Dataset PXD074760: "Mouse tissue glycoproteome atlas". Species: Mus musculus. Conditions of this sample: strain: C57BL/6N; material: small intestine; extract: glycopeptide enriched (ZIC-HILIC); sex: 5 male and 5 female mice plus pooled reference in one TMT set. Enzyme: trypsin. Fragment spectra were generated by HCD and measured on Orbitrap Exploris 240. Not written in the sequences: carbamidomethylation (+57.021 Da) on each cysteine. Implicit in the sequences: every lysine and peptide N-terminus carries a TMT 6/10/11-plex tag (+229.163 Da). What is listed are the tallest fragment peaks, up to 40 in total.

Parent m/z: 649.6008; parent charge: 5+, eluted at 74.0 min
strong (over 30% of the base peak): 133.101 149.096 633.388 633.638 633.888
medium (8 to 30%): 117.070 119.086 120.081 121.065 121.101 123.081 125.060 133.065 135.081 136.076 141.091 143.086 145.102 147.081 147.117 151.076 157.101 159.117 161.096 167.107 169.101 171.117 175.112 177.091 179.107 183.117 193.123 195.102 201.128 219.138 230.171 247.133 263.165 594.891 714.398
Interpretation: NEVAALTAAGKEVMIVGVGEKIK (prob. 0.60)
Identified fragments:
230.171 → intact tag
594.891 → y7^2
714.398 → b5